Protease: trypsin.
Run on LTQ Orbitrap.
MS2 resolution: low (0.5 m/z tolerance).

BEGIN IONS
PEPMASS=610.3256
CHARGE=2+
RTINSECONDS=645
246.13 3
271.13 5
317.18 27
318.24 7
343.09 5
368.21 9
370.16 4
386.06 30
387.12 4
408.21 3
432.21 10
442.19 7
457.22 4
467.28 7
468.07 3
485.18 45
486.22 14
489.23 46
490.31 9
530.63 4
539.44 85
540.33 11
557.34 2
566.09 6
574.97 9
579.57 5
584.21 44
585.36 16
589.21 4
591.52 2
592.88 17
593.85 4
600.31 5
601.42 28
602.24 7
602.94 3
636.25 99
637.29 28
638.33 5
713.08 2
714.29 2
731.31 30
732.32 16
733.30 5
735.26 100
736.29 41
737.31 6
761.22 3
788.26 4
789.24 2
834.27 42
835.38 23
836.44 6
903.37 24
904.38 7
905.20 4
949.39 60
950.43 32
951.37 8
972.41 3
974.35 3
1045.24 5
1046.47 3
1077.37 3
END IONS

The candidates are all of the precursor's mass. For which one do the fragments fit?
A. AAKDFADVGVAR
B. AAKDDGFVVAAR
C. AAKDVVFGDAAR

Candidate C.

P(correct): 99%
Fragment matches:
y2 246.13
b3 271.13
y3 317.18
b4-H2O or y7++ 368.21
b4 386.06
b4 isotope 387.12
y4 432.21
a5 457.22
b5-H2O 467.28
b5 485.18
b5 isotope 486.22
y5 489.23
y5 isotope 490.31
y10++ 539.44
y11++ 574.97
b6 584.21
b6 isotope 585.36
prec-H2O++ 601.42
y6 636.25
y6 isotope 637.29
b7 731.31
b7 isotope 732.32
y7 735.26
y7 isotope 736.29
b8 788.26
b8 isotope 789.24
y8 834.27
y8 isotope 835.38
b9 903.37
b9 isotope 904.38
y9 949.39
y9 isotope 950.43
b10 974.35